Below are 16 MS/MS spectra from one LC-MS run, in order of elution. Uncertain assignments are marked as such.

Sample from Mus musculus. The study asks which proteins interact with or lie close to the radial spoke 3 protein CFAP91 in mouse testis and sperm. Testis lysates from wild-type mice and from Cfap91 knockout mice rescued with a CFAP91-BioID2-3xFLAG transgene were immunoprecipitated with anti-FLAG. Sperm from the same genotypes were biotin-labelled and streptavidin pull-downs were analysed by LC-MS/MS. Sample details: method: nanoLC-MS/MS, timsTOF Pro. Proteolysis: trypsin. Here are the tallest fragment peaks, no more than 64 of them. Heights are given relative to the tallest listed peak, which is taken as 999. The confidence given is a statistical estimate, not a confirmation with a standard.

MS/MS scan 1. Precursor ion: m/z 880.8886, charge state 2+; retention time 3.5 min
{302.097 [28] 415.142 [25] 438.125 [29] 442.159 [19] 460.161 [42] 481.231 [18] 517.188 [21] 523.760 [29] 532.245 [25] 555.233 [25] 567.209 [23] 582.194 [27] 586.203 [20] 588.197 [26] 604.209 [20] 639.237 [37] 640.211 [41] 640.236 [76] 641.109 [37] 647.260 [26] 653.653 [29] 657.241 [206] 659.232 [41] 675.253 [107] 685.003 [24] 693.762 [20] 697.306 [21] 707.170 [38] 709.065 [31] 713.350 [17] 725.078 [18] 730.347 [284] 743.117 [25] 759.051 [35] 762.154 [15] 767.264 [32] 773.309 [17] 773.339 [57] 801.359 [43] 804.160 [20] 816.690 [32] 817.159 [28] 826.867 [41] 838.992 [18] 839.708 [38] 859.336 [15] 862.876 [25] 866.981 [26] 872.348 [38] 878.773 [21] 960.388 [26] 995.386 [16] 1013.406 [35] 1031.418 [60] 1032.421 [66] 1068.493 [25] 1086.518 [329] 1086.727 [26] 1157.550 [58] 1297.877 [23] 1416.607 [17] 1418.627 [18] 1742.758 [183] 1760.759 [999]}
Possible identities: {"NTEN[Deamidated]GSAPSTAPTDQNR": "high, 95%"}
Mods: deamidation on N4
Stretches of unproven order: N1-T2, E3-N4, P8-S9, P12-T13, D14-R17
Peak identities: int(EN[Deamidated]G) 302.097, b4-H2O 442.159, b4 460.161, b5 517.188, y4 532.245, b6-H2O 586.203, a7 647.260, b7-H2O 657.241, b7 675.253, y6 730.347, y15++ 773.339, b9 859.336, b10 960.388, b11-H2O 1013.406, b11 1031.418, b11 M+1 1032.421, y10-H2O 1068.493, y10 1086.518, y11 1157.550, precursor 1760.759

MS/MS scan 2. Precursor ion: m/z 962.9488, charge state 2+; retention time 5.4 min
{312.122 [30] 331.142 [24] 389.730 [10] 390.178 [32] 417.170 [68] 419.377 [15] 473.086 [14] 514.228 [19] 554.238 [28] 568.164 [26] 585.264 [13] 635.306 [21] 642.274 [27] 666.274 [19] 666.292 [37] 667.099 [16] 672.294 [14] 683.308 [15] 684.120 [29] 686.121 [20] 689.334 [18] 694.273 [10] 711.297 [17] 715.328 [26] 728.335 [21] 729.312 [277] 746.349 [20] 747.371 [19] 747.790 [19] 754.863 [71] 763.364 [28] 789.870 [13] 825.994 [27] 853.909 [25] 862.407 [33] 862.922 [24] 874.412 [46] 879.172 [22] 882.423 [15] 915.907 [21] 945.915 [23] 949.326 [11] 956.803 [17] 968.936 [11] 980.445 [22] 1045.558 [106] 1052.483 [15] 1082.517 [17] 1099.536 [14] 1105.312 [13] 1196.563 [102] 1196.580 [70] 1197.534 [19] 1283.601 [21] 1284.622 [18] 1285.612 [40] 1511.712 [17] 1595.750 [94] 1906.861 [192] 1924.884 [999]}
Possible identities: {"[Carbamidomethyl]-GSQSPQSPPGAQGNWNQK": "moderate, 75%"}
Peak identities: b4 417.170, b5 514.228, b6 642.274, y5 689.334, b7-H2O 711.297, b7 729.312, y6 746.349, y14++ 754.863, y15-NH3++ 789.870, y16-NH3++ 853.909, y16++ 862.407, y7 874.412, b10 980.445, y10-NH3 1082.517, y10 1099.536, y11 1196.580, y12 1283.601, y15 1595.750, precursor 1924.884

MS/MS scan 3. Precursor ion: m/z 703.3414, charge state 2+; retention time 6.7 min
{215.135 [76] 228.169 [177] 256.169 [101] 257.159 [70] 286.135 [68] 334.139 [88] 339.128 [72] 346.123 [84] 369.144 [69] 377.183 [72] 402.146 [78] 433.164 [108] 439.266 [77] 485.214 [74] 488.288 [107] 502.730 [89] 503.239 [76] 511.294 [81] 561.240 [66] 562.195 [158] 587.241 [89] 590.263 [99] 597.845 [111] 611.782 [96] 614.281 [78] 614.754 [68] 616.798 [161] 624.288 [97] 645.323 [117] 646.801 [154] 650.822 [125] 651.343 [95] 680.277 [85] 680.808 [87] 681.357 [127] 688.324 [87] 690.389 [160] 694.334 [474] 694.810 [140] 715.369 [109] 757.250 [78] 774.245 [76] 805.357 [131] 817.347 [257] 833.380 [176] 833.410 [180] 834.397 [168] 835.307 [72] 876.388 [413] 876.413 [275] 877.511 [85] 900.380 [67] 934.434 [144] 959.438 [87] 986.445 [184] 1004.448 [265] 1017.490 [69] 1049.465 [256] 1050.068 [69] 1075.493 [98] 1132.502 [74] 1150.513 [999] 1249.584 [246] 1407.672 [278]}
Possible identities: {"[Carbamidomethyl]-VVTDTDETELAR": "moderate, 80%"}
Peak identities: a2 228.169, b2 256.169, int(TDE) 346.123, y4 488.288, y11-NH3++ 616.798, b6 688.324, precursor-H2O++ 694.334, b7 817.347, y7 833.410, b8-H2O 900.380, y8 934.434, y9 1049.465, y10-H2O 1132.502, y10 1150.513, y11 1249.584

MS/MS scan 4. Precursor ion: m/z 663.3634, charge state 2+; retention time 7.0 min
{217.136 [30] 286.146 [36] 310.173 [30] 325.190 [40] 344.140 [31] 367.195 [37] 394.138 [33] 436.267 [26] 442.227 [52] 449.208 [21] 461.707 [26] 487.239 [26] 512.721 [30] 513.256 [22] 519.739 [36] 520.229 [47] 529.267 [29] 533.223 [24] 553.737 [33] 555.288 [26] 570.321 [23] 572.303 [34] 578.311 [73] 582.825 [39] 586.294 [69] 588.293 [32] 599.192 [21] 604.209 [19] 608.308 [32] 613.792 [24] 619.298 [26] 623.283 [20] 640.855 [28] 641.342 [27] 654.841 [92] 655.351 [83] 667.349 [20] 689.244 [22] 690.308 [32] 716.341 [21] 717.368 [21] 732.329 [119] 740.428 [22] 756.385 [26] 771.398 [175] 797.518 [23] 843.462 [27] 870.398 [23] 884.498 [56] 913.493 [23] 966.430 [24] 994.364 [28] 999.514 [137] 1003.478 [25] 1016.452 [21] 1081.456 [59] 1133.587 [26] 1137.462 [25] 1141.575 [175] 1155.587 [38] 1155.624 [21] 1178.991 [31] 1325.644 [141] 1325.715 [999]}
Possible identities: {"[Carbamidomethyl]-LGVDIGKGPEQR": "low, 40%"}
Peak identities: y2-NH3 286.146, b4 442.227, y4 529.267, y11++ 578.311, y5 586.294, precursor-NH3++ 654.841, b7 740.428, y7 771.398, y8 884.498, y9 999.514, b11-H2O 1133.587, y11 1155.624, precursor 1325.715

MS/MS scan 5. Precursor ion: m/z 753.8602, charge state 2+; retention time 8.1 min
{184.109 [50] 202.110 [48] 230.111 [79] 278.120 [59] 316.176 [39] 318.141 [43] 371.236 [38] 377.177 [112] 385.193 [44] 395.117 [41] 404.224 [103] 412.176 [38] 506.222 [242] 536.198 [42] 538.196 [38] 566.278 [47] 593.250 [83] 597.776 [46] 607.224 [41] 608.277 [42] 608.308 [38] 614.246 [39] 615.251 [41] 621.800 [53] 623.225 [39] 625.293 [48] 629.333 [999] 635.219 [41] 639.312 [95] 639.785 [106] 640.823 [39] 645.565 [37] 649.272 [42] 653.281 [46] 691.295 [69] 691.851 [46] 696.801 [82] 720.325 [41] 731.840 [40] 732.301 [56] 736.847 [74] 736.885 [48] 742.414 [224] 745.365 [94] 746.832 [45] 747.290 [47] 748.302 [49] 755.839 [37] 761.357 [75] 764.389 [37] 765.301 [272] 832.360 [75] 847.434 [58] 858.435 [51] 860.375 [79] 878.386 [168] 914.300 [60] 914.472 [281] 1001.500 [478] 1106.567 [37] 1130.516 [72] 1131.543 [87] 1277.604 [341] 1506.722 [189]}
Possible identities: {"[Carbamidomethyl]-TAFESGDIPQAASR": "moderate, 65%"}
Peak identities: b2 230.111, b3 377.177, y4 404.224, b4 506.222, b5 593.250, y6 629.333, y12++ 639.312, y7 742.414, b7-H2O 747.290, b7 765.301, b8-H2O 860.375, b8 878.386, y9 914.472, y10 1001.500, y11 1130.516, y12 1277.604

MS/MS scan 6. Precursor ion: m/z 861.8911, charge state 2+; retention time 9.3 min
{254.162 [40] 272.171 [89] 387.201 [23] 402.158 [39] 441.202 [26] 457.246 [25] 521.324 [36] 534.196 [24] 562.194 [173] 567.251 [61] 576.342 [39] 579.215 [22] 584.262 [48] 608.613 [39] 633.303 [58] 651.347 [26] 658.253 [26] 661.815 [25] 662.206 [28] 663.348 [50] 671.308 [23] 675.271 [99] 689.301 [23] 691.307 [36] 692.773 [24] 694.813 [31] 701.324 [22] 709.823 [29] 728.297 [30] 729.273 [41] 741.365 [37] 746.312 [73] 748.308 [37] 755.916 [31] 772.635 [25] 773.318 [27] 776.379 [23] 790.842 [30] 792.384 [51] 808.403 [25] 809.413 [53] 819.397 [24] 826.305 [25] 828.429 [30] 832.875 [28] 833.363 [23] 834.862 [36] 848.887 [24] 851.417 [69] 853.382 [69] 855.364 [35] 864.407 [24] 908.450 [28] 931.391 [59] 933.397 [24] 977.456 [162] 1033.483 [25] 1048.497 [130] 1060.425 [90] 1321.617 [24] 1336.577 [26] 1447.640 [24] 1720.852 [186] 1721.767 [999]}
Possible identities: {"[Carbamidomethyl]-TENC[Carbamidomethyl]IANAEYIDPR": "moderate, 70%"}
Peak identities: y2-H2O 254.162, y2 272.171, y3 387.201, b3 402.158, a4 534.196, b4 562.194, b5-NH3 658.253, y5 663.348, b5 675.271, y12-NH3++ 709.823, b6-H2O 728.297, b6-NH3 729.273, b6 746.312, y6 792.384, precursor-NH3++ 853.382, b8 931.391, y8 977.456, y9 1048.497, b9 1060.425, y11 1321.617, b11 1336.577

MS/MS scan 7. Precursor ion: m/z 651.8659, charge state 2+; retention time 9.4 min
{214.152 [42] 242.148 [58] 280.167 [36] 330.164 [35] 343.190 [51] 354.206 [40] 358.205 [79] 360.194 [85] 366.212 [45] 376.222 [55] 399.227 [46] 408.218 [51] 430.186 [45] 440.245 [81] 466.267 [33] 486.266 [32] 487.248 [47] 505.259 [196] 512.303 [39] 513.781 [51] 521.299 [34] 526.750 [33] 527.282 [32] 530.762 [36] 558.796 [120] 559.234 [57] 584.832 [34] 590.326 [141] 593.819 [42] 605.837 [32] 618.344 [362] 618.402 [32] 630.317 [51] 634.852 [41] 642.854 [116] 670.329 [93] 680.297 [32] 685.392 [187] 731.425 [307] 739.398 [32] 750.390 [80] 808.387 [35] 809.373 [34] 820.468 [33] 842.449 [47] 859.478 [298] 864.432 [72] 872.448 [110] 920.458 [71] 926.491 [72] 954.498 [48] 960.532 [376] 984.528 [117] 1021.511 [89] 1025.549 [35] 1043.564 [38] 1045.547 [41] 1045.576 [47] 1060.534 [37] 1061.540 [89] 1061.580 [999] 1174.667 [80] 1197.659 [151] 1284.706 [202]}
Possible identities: {"[Carbamidomethyl]-ALTTQLIEQTK": "high, 85%"}
Mods: carbamidomethylation on the N-terminus
Stretches of unproven order: Q9-K11
Peak identities: a2 214.152, b2 242.148, y3-H2O 358.205, y6++ 366.212, y3 376.222, y4-H2O 487.248, y4 505.259, y5 618.344, precursor-H2O++ 642.854, b6 685.392, y6 731.425, y7-NH3 842.449, y7 859.478, y8 960.532, y9-H2O 1043.564, y9 1061.580, y10 1174.667

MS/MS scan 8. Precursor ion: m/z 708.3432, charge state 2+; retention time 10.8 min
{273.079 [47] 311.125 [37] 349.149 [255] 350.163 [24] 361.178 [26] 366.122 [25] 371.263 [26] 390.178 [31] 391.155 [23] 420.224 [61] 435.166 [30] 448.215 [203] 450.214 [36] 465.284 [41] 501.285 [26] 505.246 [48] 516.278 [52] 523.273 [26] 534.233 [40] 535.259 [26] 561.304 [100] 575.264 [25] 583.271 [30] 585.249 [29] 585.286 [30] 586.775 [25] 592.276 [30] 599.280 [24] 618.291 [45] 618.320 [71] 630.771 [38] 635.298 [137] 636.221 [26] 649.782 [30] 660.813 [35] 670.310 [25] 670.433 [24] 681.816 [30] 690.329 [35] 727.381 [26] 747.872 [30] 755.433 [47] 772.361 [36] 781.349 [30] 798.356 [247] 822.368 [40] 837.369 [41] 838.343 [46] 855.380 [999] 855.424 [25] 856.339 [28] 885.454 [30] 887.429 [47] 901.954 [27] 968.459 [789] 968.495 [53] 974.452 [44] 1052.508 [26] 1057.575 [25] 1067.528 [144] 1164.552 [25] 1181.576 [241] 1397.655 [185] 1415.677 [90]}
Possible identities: {"SFNVLGYTNSEGK": "very high, 99%"}
Mods: none
Specificity: one end was not made by the enzyme
Stretches of unproven order: S1-F2, T8-K13
Peak identities: b3 349.149, a4 420.224, b4 448.215, b5 561.304, b6 618.320, y6 635.298, y7 798.356, y8-H2O 837.369, y8-NH3 838.343, y8 855.380, y9 968.459, y10 1067.528, y11-NH3 1164.552, y11 1181.576, precursor 1415.677

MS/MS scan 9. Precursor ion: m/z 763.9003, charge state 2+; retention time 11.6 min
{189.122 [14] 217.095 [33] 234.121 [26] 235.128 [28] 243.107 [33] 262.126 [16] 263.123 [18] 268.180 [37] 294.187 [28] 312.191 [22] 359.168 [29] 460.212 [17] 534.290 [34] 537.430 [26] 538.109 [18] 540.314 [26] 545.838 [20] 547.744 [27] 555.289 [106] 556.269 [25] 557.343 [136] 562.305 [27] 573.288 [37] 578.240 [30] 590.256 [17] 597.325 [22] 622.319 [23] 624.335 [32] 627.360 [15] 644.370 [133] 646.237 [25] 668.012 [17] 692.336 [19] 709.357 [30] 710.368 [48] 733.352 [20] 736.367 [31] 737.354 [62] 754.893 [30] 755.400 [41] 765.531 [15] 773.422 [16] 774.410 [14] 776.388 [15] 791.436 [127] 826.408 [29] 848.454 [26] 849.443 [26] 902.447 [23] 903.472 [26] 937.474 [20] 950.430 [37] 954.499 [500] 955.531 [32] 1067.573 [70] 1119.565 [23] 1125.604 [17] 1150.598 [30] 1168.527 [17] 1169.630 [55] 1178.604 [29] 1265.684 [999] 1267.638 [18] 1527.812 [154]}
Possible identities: {"[Carbamidomethyl]-GFPTIYFSPANKK": "moderate, 75%"}
Peak identities: a2 234.121, int(PTI) 312.191, b3 359.168, b4 460.212, y9++ 534.290, y5-NH3 540.314, b5-H2O 555.289, y5 557.343, b5 573.288, int(PTIYF) 622.319, y11-H2O++ 624.335, y6 644.370, int(PTIYFS) 709.357, b6 736.367, precursor-H2O++ 754.893, precursor-NH3++ 755.400, y7-H2O 773.422, y7-NH3 774.410, y7 791.436, y8-NH3 937.474, y8 954.499, y9 1067.573, y10-H2O 1150.598, y11 1265.684

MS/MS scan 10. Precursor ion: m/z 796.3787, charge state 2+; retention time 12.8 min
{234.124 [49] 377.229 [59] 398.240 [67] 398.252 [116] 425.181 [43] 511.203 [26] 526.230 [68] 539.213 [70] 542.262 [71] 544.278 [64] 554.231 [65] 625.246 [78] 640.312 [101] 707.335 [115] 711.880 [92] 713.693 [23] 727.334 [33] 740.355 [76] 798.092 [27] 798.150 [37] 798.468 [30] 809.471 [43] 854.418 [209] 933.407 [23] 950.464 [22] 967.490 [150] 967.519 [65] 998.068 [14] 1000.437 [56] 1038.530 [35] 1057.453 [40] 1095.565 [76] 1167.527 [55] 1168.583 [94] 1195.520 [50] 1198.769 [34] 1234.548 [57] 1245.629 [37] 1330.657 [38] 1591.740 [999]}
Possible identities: {"[Carbamidomethyl]-GFYEALFDGHPPGK": "moderate, 70%"}
Peak identities: a2 234.124, y4 398.240, b3 425.181, a4 526.230, b4 554.231, y7 707.335, y8 854.418, y9-NH3 950.464, y9 967.490, b8 1000.437, y10 1038.530, b9 1057.453, y12 1330.657, precursor 1591.740

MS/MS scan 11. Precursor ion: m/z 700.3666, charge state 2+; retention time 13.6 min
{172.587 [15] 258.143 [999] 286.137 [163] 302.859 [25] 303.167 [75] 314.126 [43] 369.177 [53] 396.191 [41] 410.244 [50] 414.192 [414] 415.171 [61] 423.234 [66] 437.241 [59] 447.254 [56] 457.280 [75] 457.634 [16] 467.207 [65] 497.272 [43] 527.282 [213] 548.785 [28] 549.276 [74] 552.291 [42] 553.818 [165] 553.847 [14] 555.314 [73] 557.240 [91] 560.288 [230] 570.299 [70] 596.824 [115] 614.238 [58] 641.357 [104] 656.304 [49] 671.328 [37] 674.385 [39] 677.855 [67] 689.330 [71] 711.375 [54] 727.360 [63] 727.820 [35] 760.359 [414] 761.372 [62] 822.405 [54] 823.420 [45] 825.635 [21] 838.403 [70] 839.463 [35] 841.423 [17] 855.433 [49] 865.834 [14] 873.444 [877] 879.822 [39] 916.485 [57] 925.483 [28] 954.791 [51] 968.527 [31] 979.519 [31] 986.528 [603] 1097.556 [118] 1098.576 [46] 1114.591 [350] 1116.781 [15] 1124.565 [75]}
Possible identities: {"[Carbamidomethyl]-DLQILAEFHEK": "low, 55%", "D[Carbamidomethyl]LQILAEFHEK": "very low, 15%"}
The fragments leave the site open.
Peak identities under the best match: a2 258.143, b2 286.137, b3-H2O 396.191, b3 414.192, b4 527.282, y9-H2O++ 548.785, y9-NH3++ 549.276, y4 560.288, y5 689.330, y6 760.359, b7-NH3 823.420, y7-H2O 855.433, y7 873.444, y8-H2O 968.527, y8 986.528, y9-NH3 1097.556, y9 1114.591, b9 1124.565

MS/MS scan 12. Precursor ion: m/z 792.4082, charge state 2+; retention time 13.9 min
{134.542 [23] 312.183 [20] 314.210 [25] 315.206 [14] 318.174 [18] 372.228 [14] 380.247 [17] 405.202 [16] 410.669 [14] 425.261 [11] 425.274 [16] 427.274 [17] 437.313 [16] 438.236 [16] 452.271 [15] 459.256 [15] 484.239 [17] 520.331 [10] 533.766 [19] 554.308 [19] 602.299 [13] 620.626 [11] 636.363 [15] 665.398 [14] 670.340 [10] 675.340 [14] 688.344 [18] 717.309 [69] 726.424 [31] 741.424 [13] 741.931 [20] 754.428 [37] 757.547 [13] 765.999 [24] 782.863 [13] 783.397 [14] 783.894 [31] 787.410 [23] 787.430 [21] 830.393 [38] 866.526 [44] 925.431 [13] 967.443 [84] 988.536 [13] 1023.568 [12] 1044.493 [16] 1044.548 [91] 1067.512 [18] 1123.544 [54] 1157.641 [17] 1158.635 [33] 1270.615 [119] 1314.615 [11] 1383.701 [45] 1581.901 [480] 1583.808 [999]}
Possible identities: {"SLLFGVHLDSNEPR": "very high, 99%"}
Mods: none
Specificity: one end was not made by the enzyme
Stretches of unproven order: S1-L2, S10-R14
Peak identities: b3 314.210, y8++ 484.239, y9++ 533.766, y5 602.299, y6 717.309, a7 726.424, b7 754.428, precursor-H2O++ 783.397, precursor-NH3++ 783.894, y7 830.393, y8 967.443, y10 1123.544, y11 1270.615, y12 1383.701, precursor 1583.808

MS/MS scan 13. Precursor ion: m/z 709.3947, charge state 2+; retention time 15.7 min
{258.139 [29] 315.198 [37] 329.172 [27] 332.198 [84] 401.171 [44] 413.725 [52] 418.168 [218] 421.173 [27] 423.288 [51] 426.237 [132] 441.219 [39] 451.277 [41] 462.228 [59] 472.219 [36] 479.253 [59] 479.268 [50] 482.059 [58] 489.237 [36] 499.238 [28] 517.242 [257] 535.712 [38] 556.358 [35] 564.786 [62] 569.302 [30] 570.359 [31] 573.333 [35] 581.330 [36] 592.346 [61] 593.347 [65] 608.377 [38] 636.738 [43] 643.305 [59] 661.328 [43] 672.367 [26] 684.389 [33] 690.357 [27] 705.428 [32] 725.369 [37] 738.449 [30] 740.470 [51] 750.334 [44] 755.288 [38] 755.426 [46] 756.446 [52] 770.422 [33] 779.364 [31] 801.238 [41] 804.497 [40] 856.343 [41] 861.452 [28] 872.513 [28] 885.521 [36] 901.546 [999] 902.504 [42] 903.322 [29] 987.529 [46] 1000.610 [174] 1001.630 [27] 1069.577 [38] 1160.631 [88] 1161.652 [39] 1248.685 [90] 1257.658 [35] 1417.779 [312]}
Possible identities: {"[Carbamidomethyl]-LSC[Carbamidomethyl]VPVLIFANK": "moderate, 70%"}
Peak identities: y3 332.198, b3 418.168, y8++ 451.277, y4-NH3 462.228, y4 479.268, b4-H2O 499.238, b4 517.242, int(PVLIF) 570.359, y5 592.346, y6 705.428, y7 804.497, y8 901.546, y9 1000.610, y10 1160.631, precursor 1417.779

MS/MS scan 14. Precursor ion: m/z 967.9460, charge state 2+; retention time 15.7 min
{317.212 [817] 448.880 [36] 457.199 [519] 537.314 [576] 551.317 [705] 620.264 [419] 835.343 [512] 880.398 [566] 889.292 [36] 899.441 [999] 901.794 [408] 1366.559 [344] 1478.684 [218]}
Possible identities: {"[Carbamidomethyl]-DGNIYSGAADYTVSFLGK": "low, 40%"}
Peak identities: y3 317.212, b4 457.199, y5 551.317, b5 620.264, b8 835.343, b13-H2O 1366.559, y14 1478.684

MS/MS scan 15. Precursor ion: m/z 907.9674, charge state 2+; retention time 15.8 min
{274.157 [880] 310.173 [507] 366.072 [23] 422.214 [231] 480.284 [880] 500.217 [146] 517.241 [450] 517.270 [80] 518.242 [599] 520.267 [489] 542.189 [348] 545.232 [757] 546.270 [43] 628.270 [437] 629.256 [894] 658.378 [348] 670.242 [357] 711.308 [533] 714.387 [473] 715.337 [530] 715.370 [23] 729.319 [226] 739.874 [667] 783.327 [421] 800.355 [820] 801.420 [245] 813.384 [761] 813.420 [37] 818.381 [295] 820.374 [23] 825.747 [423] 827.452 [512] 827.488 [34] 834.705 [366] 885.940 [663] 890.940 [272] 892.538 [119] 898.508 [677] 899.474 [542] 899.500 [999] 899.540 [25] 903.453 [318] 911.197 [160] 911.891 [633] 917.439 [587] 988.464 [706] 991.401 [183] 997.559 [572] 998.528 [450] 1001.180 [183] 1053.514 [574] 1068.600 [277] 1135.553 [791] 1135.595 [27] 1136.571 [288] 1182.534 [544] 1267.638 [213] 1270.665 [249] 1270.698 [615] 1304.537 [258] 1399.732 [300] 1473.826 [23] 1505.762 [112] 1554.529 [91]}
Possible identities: {"[Carbamidomethyl]-LMNETTAVALAYGIYK": "moderate, 70%"}
Peak identities: a2 274.157, y2 310.173, y4 480.284, a4 517.241, b4 545.232, b5-H2O 628.270, b5-NH3 629.256, y6 714.387, b6-H2O 729.319, b7-H2O 800.355, b7 818.381, y7 827.452, y8 898.508, precursor-NH3++ 899.474, b8 917.439, b9 988.464, y9 997.559, y10 1068.600, y12 1270.698, y13 1399.732, b14 1505.762

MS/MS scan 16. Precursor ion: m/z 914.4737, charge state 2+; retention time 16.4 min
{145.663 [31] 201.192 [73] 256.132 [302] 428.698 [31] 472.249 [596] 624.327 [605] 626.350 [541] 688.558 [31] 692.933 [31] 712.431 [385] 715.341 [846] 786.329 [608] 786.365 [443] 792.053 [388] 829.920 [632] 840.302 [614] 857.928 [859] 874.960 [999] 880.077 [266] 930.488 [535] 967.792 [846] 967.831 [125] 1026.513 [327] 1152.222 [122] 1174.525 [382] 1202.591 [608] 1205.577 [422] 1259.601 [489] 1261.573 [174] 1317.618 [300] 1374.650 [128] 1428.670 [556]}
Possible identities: {"[Carbamidomethyl]-ILGLGDLGC[Carbamidomethyl]NGMGIPVGK": "very low, 35%"}
Peak identities: b6 626.350, y12 1202.591, y13 1317.618, y14 1374.650, b14 1428.670